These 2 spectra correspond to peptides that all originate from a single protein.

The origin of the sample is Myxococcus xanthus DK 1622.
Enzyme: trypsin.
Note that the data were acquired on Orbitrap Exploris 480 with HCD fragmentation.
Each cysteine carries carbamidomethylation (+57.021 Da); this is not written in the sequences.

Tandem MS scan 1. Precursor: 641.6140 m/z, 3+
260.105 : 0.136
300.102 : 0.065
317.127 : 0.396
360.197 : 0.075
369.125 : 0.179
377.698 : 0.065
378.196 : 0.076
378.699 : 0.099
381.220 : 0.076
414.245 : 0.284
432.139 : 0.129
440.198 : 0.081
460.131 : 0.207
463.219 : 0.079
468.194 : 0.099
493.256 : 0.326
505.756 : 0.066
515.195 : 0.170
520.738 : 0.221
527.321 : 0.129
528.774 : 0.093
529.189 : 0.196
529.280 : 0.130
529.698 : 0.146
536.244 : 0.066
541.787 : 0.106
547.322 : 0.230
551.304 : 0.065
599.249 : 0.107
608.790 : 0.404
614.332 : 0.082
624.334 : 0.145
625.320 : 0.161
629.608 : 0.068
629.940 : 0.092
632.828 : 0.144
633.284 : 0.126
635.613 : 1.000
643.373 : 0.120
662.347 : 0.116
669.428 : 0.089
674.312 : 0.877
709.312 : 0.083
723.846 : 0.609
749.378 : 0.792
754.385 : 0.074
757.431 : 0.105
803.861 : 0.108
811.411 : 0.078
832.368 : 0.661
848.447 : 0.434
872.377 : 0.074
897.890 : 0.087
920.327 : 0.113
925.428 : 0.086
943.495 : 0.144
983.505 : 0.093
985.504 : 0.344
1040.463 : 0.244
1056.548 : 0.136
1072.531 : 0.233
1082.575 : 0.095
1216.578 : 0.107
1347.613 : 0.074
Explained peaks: 260.11 b2+, 300.10 b3-NH3+, 317.13 b3+, 460.13 b4-NH3+, 493.26 y9++, 528.77 y10++, 529.19 b9-H2O++, 536.24 y14+++, 547.32 y5+, 608.79 y11++, 635.61 precursor-H2O+++, 662.35 y6+, 674.31 y12++, 723.85 y13++, 749.38 y7+, 803.86 y14++, 832.37 y15++, 848.45 y8+, 897.89 y16++, 920.33 b8-H2O+, 985.50 y9+, 1056.55 y10+, 1216.58 y11+, 1347.61 y12+
Proposed sequence: QMGCVMCAHVSDSTIAR
Reliability: 99%

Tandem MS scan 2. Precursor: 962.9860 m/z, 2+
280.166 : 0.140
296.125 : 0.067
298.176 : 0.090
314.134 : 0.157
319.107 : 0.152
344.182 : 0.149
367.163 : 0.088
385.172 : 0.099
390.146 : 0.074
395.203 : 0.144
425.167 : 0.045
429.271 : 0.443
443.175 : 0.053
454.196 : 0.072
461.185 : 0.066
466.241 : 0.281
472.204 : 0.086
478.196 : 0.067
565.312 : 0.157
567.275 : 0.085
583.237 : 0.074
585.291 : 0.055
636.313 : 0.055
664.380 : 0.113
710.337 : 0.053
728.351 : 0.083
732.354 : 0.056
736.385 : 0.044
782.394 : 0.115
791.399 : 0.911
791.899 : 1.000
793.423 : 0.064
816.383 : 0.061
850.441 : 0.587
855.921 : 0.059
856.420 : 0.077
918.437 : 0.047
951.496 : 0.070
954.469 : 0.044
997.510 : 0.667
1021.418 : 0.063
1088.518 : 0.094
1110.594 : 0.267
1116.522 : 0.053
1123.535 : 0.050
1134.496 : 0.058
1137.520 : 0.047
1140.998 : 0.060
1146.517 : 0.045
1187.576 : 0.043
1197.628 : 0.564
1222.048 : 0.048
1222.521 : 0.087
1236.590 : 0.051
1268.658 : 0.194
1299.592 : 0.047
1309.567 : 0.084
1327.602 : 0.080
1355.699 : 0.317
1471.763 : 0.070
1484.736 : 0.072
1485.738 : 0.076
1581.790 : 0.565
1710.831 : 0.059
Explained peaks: 296.13 internal PES-H2O, 314.13 internal PES, 344.18 b3+, 385.17 internal PESA, 395.20 y3+, 443.18 internal EPES, 466.24 y4+, 472.20 internal PESAS, 565.31 y5+, 585.29 internal PESASL, 664.38 y6+, 710.34 b7-H2O+, 728.35 b7+, 782.39 y15-H2O++, 791.40 y15++, 791.90 y15++ 13C, 793.42 y7+, 850.44 y8+, 855.92 y16++, 856.42 y16++ 13C, 954.47 precursor-NH3++, 997.51 y9+, 1110.59 y10+, 1197.63 y11+, 1268.66 y12+, 1355.70 y13+, 1484.74 y14+, 1485.74 y14+ 13C, 1581.79 y15+, 1710.83 y16+
Proposed sequence: TLEPESASLFGEVVAYGR
Reliability: 99%

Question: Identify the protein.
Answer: STAS domain-containing protein (MXAN_0670, Q1DEI5).

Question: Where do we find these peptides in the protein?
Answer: TLEPESASLFGEVVAYGR (64-81), QMGCVMCAHVSDSTIAR (82-98).

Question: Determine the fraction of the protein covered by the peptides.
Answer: Sequence coverage: 35/150 residues, 23%.